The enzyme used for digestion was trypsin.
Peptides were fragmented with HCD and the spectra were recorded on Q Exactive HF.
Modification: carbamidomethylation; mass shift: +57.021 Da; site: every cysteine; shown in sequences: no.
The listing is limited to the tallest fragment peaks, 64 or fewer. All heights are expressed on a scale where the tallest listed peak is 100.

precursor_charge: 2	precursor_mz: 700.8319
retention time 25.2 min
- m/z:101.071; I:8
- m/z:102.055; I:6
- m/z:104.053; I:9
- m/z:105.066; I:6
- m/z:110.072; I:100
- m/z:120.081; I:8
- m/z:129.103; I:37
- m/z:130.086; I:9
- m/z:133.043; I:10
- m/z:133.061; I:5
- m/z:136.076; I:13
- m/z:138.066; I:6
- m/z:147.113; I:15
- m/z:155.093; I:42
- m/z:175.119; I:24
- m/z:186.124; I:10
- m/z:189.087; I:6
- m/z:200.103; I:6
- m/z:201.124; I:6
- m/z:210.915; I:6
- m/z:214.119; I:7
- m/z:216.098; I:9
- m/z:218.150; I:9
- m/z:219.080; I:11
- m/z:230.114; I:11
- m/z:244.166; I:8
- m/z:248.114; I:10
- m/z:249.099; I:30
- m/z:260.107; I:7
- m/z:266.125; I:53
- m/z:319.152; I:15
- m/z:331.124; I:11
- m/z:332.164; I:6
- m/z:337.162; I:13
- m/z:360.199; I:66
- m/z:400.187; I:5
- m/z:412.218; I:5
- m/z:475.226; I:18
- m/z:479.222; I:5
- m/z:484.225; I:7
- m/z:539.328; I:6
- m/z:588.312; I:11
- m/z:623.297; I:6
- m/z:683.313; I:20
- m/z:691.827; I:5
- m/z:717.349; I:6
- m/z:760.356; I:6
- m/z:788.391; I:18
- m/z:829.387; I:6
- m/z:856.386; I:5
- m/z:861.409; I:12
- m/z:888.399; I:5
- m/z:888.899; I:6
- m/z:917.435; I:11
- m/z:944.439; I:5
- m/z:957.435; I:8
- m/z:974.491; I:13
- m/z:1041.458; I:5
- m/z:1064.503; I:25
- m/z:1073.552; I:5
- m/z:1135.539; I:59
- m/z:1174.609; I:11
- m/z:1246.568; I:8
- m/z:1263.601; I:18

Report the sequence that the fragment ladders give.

The precursor m/z of 700.8319 at charge 2+ translates to a neutral mass of 1399.649 Da.

y ladder from the C-terminus, baseline water + proton = 19.018:
y1 175.119: +156.101 = R
y3 360.199: +185.080 = a gap, perhaps A + N, or G + Q
y4 475.226: +115.027 = perhaps D
y5 588.312: +113.086 = L/I
y6 717.349: +129.037 = E
y7 788.391: +71.042 = A
y8 917.435: +129.044 = E
y9 1064.503: +147.068 = F
y10 1135.539: +71.036 = A
y11 1263.601: +128.062 = Q
Subtracting the last y ion from MH+: 137.06 = H

The b ions, taken from the N-terminus, build up from a proton (1.007):
b2 266.125: +265.118 = a gap, perhaps H + Q
b3 337.162: +71.037 = A
b(n) 1041.458: +704.296 = residues left unassigned
Delta mass, final b ion to full peptide (MH+ minus water): 341.19 = residues left unassigned

Sequence with mass gaps: HQAFEAEL[gap 115.027][gap 185.080]R. I and L are not distinguished.

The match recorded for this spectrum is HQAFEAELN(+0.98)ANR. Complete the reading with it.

- N(+0.98): calculated 115.027, observed 115.027
- AN: calculated 185.080, observed 185.080
Whole peptide: calculated 1399.648 Da, measured 1399.649.

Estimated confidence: near certain
Annotated peaks: 110.072 [imm. H]; 360.199 [y3]; 1135.539 [y10]; 266.125 [b2]; 249.099 [b2-NH3]; 1064.503 [y9]; 175.119 [y1]; 475.226 [y4]; 1263.601 [y11]; 788.391 [y7]; 319.152 [b3-H2O]; 337.162 [b3]; 917.435 [y8]; 588.312 [y5]; 248.114 [b2-H2O]; 120.081 [imm. F]; 1246.568 [y11-NH3]; 101.071 [imm. Q]; 102.055 [imm. E]; 623.297 [y11-H2O 2+]; 200.103 [internal QA]; 717.349 [y6]; 1041.458 [b9]; 691.827 [precursor-H2O 2+]